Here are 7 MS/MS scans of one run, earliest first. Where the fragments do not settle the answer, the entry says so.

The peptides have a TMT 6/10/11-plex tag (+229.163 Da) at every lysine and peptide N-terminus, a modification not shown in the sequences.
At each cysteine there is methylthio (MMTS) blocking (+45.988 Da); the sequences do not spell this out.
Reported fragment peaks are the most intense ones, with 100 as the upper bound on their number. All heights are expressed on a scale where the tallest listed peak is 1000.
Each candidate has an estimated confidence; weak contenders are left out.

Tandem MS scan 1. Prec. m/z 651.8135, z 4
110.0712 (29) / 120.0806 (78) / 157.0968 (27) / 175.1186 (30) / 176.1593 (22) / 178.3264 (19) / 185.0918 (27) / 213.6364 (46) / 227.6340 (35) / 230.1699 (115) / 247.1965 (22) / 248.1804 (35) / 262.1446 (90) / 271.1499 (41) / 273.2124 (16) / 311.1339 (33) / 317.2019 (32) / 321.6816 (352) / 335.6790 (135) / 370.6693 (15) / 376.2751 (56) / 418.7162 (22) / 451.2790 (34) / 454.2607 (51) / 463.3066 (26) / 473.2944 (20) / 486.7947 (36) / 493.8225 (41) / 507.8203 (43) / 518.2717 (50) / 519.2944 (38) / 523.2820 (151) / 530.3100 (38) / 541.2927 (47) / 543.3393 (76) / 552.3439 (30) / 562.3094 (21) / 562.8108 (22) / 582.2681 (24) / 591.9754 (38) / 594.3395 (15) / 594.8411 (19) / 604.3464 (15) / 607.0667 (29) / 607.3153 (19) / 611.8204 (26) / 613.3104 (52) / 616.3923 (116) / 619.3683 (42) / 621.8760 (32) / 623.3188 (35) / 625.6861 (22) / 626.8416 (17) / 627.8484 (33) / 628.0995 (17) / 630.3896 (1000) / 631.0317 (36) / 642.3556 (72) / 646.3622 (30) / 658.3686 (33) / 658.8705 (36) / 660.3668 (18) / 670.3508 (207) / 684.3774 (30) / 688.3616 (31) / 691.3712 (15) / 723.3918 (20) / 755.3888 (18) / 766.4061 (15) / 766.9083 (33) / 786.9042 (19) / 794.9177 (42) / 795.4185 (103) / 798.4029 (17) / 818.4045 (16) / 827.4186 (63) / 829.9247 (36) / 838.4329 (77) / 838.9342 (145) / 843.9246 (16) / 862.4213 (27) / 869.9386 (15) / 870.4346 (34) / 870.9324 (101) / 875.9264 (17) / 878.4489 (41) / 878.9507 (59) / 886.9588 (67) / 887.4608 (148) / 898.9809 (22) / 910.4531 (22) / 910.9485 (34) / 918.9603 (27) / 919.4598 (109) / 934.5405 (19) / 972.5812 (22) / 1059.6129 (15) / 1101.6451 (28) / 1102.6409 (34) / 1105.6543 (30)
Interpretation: SHS[Phospho]FPSGSEQQSPKPYM[Oxidation]R [medium, 65%]; alternatively SHSFPS[Phospho]GSEQQSPKPYM[Oxidation]R [very low, 20%]; alternatively SHSFPSGS[Phospho]EQQSPKPYM[Oxidation]R [very low, 5%]; alternatively SHSFPSGSEQQS[Phospho]PKPYM[Oxidation]R [very low, 5%]
Protein: Xin actin-binding repeat-containing protein 2 (Xirp2, Q4U4S6)
Fragment ions, taking the likeliest candidate: 670.3508 b4-H3PO4 | 523.2820 b3-H3PO4 | 838.9342 y13-CH4SO(2+) isotope | 335.6790 b4-H3PO4(2+) | 230.1699 whole tag | 262.1446 b3-H3PO4(2+) | 120.0806 imm(F) | 838.4329 y13-CH4SO(2+) | 886.9588 y14-CH4SO(2+) | 454.2607 b2 | 518.2717 y4-CH4SO | 530.3100 y7-CH4SO(2+) | 227.6340 b2(2+) | 910.9485 y14-NH3(2+) isotope | 870.4346 y13(2+) | 311.1339 b3(2+) | 317.2019 b1 | 175.1186 y1 | 110.0712 imm(H) | 918.9603 y14(2+) | 582.2681 y4 | 562.8108 y7(2+) isotope | 910.4531 y14-NH3(2+) | 972.5812 y6-CH4SO | 562.3094 y7(2+) | 798.4029 y11(2+) | 818.4045 y12-NH3(2+) | 766.4061 y11-CH4SO(2+) | 1059.6129 y7-CH4SO

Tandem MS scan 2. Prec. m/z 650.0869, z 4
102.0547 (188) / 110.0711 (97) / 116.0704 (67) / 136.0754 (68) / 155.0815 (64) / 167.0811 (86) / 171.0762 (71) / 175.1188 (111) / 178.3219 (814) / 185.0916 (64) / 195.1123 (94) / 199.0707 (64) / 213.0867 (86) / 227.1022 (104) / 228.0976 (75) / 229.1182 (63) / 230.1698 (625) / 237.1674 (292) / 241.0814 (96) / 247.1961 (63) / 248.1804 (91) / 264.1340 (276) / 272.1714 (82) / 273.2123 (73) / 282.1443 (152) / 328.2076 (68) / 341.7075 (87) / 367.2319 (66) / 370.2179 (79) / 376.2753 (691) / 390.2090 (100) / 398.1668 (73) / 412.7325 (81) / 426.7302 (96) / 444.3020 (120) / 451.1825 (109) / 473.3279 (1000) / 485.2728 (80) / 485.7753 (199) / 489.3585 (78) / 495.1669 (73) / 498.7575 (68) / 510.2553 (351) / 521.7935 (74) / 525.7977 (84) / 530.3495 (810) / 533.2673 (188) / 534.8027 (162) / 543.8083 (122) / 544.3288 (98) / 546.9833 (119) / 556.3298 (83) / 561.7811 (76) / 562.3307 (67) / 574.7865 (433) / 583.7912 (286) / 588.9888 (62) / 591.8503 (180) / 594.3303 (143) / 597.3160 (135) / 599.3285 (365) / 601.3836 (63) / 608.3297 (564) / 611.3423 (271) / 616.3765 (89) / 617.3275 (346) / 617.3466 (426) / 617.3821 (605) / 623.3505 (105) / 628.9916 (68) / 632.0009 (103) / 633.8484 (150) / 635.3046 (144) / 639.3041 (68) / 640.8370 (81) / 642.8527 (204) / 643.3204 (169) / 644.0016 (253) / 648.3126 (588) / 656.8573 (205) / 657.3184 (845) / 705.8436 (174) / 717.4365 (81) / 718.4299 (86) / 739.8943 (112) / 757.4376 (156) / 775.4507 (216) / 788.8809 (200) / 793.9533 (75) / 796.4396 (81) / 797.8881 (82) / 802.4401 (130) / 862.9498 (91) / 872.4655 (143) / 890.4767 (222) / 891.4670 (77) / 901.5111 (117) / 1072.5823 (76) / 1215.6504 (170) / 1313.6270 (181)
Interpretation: RLSS[Phospho]VSGSTEPPSLDGTSGPK [low, 60%]; alternatively RLS[Phospho]SVSGSTEPPSLDGTSGPK [very low, 35%]
Protein: Caskin-2 (Caskin2, Q8VHK1)
Fragment ions, taking the likeliest candidate: 473.3279 y2 | 657.3184 b10(2+) | 530.3495 y3 | 376.2753 y1 | 230.1698 whole tag | 617.3821 y4 | 648.3126 b10-H2O(2+) | 608.3297 b10-H3PO4(2+) | 510.2553 int. PPSLD | 237.1674 y2(2+) | 583.7912 b9-H2O(2+) | 264.1340 int. PPS-H2O | 890.4767 y7 | 775.4507 y6 | 656.8573 b11-H3PO4(2+) | 642.8527 y11(2+) | 788.8809 b13-H2O(2+) | 102.0547 imm(E) | 533.2673 b8-H2O(2+) | 1313.6270 b10 | 705.8436 b11(2+) | 1215.6504 b10-H3PO4 | 757.4376 y6-H2O | 282.1443 int. PPS | 633.8484 y11-H2O(2+) | 594.3303 y10(2+) | 872.4655 y7-H2O | 543.8083 b9-H3PO4(2+) | 227.1022 int. EP | 426.7302 b5(2+) | 195.1123 int. PP | 862.9498 b15-H3PO4(2+) | 167.0811 int. PS-H2O | 718.4299 y5 | 797.8881 b13(2+) | 891.4670 b16-H3PO4(2+) | 1072.5823 y9-H2O | 328.2076 b4-H3PO4(2+) | 498.7575 b7(2+) | 185.0916 int. PS | 155.0815 int. GP | 229.1182 int. LD

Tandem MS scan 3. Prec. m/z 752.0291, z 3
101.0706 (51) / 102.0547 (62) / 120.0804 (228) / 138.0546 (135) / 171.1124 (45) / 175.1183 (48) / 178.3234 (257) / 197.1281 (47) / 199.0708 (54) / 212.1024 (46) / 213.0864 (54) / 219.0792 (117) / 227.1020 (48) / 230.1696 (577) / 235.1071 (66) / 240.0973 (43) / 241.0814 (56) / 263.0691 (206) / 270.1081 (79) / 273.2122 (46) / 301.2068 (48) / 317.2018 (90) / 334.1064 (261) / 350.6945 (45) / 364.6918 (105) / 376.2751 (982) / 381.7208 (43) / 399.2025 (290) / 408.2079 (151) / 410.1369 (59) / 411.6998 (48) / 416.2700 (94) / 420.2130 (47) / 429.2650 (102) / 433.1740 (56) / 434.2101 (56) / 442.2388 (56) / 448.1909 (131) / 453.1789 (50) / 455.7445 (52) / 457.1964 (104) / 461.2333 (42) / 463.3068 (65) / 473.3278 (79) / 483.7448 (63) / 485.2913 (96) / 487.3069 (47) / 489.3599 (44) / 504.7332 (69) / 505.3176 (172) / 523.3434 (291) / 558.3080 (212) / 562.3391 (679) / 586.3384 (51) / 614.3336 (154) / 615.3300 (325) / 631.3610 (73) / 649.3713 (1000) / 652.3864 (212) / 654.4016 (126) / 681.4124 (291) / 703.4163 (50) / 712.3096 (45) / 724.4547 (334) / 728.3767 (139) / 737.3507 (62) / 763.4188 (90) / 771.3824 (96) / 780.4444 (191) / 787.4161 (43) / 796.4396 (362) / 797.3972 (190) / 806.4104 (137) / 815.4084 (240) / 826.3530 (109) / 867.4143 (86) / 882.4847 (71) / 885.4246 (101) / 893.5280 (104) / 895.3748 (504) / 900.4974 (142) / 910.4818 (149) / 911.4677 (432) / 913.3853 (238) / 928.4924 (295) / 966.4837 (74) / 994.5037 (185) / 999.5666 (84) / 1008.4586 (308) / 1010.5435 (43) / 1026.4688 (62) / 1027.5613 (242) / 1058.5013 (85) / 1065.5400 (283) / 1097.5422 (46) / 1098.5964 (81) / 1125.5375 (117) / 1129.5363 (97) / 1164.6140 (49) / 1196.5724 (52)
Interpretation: SVS[Phospho]ENSLVAM[Oxidation]DFSGEK [high, 99%]
Protein: Growth factor receptor-bound protein 14 (Grb14, Q9JLM9)
Fragment ions: 649.3713 y4 | 376.2751 y1 | 562.3391 y3 | 230.1696 whole tag | 895.3748 b6-H2O | 911.4677 y6 | 796.4396 y5 | 1008.4586 b7-H2O | 928.4924 b7-H3PO4 | 1065.5400 y8-CH4SO | 334.1064 int. AM[Oxidation]D | 1027.5613 b8-H3PO4 | 815.4084 b6-H3PO4 | 913.3853 b6 | 120.0804 imm(F) | 263.0691 int. M[Oxidation]D | 994.5037 y7-CH4SO | 505.3176 y2 | 614.3336 b4-H3PO4 | 728.3767 b5-H3PO4 | 219.0792 int. AM[Oxidation] | 1125.5375 b8 | 826.3530 b5 | 1129.5363 y8 | 485.2913 b3-H3PO4 | 416.2700 b2 | 317.2018 b1 | 1058.5013 y7 | 1098.5964 b9-H3PO4 | 631.3610 y4-H2O | 235.1071 int. FS | 102.0547 imm(E) | 1026.4688 b7 | 410.1369 int. M[Oxidation]DF | 433.1740 int. VAM[Oxidation]D | 1196.5724 b9 | 1164.6140 y9-CH4SO | 487.3069 y2-H2O | 1097.5422 a8 | 171.1124 int. VA | 712.3096 b4

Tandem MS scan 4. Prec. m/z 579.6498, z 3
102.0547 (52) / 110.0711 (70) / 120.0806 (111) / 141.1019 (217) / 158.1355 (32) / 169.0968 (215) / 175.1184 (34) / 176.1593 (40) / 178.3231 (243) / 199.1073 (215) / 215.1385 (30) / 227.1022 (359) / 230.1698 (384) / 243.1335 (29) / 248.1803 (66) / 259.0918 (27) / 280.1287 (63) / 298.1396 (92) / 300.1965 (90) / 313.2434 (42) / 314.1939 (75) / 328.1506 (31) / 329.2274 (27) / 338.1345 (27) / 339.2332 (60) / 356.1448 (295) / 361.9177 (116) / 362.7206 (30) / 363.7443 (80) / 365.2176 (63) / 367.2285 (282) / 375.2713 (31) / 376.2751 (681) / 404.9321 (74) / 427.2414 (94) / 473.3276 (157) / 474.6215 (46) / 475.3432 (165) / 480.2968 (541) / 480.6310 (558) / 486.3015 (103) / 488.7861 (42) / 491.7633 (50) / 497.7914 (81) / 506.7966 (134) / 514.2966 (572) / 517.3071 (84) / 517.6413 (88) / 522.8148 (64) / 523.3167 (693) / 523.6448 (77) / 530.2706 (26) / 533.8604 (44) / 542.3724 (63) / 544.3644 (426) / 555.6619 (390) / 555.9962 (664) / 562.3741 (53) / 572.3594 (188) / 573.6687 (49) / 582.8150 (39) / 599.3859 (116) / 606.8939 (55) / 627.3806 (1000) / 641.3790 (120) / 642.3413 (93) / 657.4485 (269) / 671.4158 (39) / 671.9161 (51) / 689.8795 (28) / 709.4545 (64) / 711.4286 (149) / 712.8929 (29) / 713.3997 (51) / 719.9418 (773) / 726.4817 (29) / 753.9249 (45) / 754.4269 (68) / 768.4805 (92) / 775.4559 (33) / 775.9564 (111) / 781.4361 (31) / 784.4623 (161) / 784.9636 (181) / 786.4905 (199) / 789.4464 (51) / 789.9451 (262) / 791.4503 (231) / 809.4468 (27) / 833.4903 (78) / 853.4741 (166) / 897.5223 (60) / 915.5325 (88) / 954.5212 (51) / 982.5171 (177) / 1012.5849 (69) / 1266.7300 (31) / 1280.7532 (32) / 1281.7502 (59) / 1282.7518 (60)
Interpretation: HFLPEEIS[Phospho]VK [high, 99%]
Protein: Heat shock protein beta-6 (Hspb6, Q5EBG6)
Fragment ions: 627.3806 b3 | 376.2751 y1 | 514.2966 b2 | 544.3644 y3-H3PO4 | 230.1698 whole tag | 356.1448 int. PEE | 367.2285 b1 | 657.4485 y4-H3PO4 | 786.4905 y5-H3PO4 | 982.5171 b6 | 853.4741 b5 | 475.3432 y2 | 506.7966 y7-H3PO4(2+) | 599.3859 a3 | 120.0806 imm(F) | 486.3015 a2 | 427.2414 b5(2+) | 642.3413 y3 | 915.5325 y6-H3PO4 | 314.1939 b3(2+) | 110.0711 imm(H) | 1012.5849 y7-H3PO4 | 339.2332 a1 | 102.0547 imm(E) | 954.5212 a6 | 491.7633 b6(2+) | 582.8150 b8-H3PO4(2+) | 362.7206 b4(2+) | 338.1345 int. PEE-H2O | 329.2274 y4-H3PO4(2+)

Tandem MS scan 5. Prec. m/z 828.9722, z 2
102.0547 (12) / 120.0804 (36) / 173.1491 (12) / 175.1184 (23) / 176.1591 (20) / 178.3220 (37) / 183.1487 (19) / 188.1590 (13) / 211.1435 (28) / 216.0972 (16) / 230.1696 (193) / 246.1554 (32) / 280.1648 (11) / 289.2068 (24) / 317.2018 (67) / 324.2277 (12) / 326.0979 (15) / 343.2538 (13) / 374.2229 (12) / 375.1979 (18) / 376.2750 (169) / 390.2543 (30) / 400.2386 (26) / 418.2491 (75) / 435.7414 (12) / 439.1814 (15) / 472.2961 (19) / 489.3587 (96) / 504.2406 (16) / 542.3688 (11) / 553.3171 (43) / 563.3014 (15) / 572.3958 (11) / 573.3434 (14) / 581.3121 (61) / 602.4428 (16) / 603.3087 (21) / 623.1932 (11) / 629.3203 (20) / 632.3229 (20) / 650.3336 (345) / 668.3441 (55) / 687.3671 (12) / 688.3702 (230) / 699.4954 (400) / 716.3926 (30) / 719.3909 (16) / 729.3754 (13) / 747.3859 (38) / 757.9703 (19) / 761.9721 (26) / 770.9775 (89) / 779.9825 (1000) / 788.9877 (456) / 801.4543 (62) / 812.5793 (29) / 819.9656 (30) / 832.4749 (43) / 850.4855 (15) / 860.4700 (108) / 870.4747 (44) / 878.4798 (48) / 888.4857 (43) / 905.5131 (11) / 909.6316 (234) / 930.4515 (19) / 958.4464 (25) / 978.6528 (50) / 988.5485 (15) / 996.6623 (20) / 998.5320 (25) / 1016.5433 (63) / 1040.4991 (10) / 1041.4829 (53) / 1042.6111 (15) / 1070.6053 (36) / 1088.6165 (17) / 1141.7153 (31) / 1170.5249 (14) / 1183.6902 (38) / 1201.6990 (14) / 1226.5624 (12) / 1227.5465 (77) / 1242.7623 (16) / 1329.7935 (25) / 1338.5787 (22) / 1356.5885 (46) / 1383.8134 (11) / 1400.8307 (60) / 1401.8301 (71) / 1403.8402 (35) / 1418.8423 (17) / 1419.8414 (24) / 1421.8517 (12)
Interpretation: STYS[Phospho]PLPLLK [high, 99%]
Protein: Cardiac-enriched FHL2-interacting protein (CEFIP, D3Z1D3)
Fragment ions: 779.9825 precursor-H3PO4(2+) | 699.4954 y4 | 650.3336 b4-H3PO4 | 909.6316 y6 | 230.1696 whole tag | 376.2750 y1 | 860.4700 b6-H3PO4 | 489.3587 y2 | 418.2491 b2 | 317.2018 b1 | 581.3121 b3 | 978.6528 y7-H3PO4 | 553.3171 a3 | 747.3859 b5-H3PO4 | 1183.6902 b9-H3PO4 | 1070.6053 b8-H3PO4 | 1141.7153 y8-H3PO4 | 390.2543 a2 | 819.9656 precursor-H2O(2+) | 812.5793 y5 | 211.1435 int. PL | 400.2386 b2-H2O | 958.4464 b6 | 289.2068 a1 | 930.4515 a6 | 183.1487 int. PL-CO | 602.4428 y3 | 1242.7623 y9-H3PO4 | 563.3014 b3-H2O | 324.2277 int. LPL

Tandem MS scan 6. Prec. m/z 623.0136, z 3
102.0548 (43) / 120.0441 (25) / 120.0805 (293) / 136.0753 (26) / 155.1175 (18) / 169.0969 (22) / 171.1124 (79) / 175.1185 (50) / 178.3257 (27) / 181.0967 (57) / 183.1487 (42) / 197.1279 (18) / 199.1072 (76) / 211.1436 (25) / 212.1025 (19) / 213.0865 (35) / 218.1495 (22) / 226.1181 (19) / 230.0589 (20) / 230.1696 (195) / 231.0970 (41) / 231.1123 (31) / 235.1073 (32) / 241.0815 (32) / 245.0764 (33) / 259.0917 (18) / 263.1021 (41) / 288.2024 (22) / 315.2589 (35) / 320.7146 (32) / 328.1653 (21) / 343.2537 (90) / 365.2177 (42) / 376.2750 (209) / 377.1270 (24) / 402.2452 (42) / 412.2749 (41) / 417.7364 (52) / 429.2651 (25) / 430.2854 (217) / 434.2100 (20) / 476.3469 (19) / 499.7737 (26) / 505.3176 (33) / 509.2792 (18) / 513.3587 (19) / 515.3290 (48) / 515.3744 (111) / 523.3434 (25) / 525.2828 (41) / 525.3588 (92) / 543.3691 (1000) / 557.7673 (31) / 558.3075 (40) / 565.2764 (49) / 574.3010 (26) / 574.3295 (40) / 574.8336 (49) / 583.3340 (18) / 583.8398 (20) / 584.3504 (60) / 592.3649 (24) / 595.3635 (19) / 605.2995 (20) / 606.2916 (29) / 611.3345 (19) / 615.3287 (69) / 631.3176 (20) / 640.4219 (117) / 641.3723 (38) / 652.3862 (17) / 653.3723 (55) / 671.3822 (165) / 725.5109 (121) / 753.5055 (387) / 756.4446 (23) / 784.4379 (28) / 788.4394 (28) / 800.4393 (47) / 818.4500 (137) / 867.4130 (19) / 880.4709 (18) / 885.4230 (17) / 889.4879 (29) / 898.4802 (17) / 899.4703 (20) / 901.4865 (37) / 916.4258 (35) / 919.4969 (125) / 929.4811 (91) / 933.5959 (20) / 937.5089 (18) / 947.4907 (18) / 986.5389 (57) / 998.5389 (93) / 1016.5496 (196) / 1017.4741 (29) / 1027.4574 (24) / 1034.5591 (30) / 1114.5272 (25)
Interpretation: ISLPLPTFSS[Phospho]LNLR [fairly high, 95%]; alternatively ISLPLPTFS[Phospho]SLNLR [very low, 5%]
Protein: Vimentin (Vim, P20152)
Fragment ions, taking the likeliest candidate: 543.3691 b3 | 753.5055 b5 | 120.0805 imm(F) | 430.2854 b2 | 1016.5496 y9-H3PO4 | 230.1696 whole tag | 671.3822 y6-H3PO4 | 818.4500 y7-H3PO4 | 919.4969 y8-H3PO4 | 725.5109 a5 | 640.4219 b4 | 515.3744 a3 | 525.3588 b3-H2O | 343.2537 b1 | 171.1124 int. PT-CO | 199.1072 int. PT | 584.3504 y5-H3PO4 | 181.0967 int. PT-H2O | 175.1185 y1 | 515.3290 y4 | 402.2452 y3 | 183.1487 int. LP-CO | 412.2749 b2-H2O | 916.4258 y7 | 315.2589 a1 | 235.1073 int. FS | 557.7673 y9(2+) | 1017.4741 y8 | 1114.5272 y9 | 211.1436 int. LP | 288.2024 y2 | 933.5959 b7-H2O | 605.2995 y10-H2O(2+)

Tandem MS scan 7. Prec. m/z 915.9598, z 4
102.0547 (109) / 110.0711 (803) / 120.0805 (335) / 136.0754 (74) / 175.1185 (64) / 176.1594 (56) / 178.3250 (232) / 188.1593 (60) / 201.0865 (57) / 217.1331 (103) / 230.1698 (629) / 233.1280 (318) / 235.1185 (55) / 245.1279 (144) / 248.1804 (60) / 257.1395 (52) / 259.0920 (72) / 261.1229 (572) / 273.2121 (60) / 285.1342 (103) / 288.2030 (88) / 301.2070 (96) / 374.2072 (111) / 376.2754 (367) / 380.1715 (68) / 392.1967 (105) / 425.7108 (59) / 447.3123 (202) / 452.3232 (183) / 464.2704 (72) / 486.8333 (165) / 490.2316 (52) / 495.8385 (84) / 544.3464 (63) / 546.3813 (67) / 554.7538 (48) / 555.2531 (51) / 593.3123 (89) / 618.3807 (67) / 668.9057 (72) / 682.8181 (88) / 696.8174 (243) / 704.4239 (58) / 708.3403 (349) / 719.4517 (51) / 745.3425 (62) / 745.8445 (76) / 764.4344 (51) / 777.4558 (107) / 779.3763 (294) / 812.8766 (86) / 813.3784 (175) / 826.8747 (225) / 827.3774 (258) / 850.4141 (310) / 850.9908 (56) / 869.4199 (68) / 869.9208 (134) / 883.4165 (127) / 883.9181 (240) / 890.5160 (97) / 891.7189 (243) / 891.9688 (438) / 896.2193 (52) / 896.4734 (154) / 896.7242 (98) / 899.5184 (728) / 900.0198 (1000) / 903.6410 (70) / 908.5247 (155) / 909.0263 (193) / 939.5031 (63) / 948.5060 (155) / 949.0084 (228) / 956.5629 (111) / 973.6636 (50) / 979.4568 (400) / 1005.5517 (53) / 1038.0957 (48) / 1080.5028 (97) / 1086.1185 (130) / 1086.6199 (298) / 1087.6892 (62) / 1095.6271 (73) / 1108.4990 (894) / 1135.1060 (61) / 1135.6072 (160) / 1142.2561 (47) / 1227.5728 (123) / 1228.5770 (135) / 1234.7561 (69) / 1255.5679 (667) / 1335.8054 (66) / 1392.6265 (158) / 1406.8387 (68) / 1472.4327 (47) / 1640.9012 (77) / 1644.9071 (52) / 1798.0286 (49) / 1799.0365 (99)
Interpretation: AYEDAAEEFHPYIPFFATFDS[Phospho]KVAK [high, 99%]
Protein: Calsequestrin-1 (Casq1, O09165)
Fragment ions: 900.0198 y12-H3PO4(2+) isotope | 1108.4990 b8 | 110.0711 imm(H) | 899.5184 y12-H3PO4(2+) | 1255.5679 b9 | 230.1698 whole tag | 261.1229 int. PY | 979.4568 b7 | 376.2754 y1 | 708.3403 b4 | 120.0805 imm(F) | 233.1280 int. PY-CO | 850.4141 b6 | 1086.6199 y15-H3PO4(2+) isotope | 779.3763 b5 | 827.3774 b12(2+) isotope | 696.8174 b10(2+) | 883.9181 b13(2+) isotope | 949.0084 y12(2+) isotope | 826.8747 b12(2+) | 447.3123 y2 | 452.3232 y4(2+) | 486.8333 y5-H3PO4(2+) | 1135.6072 y15(2+) isotope | 1392.6265 b10 | 948.5060 y12(2+) | 245.1279 int. PF | 1228.5770 a9 isotope | 1086.1185 y15-H3PO4(2+) | 883.4165 b13(2+) | 1227.5728 a9 | 374.2072 int. PYI | 102.0547 imm(E) | 777.4558 y10-H3PO4(2+) | 392.1967 int. PFF | 285.1342 int. FH | 217.1331 int. PF-CO | 1799.0365 y12-H3PO4 isotope | 1080.5028 a8 | 301.2070 b1 | 593.3123 b3 | 745.8445 b11(2+) isotope | 136.0754 imm(Y) | 259.0920 int. EE | 464.2704 b2 | 903.6410 y4 | 1234.7561 y7-H3PO4 | 1406.8387 y9-H3PO4 | 546.3813 y3 | 1335.8054 y8-H3PO4 | 544.3464 y6-H3PO4(2+) | 939.5031 y12-H2O(2+) | 745.3425 b11(2+) | 1087.6892 y6-H3PO4 | 1135.1060 y15(2+) | 273.2121 a1 | 201.0865 int. AE | 850.9908 y11-H3PO4(2+) | 235.1185 int. HP | 257.1395 int. FH-CO | 1798.0286 y12-H3PO4

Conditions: Organism of origin: Mus musculus. The sample: strain: C57BL/6J; material: quadriceps muscle; extract: TiO2 phosphopeptide enrichment (acetyl-lysine flow-through); sex: female; mixed groups: young, aged, aged + Corylin, pooled reference. Cleavage enzyme: trypsin. Tandem mass spectra were obtained on Orbitrap Fusion Lumos.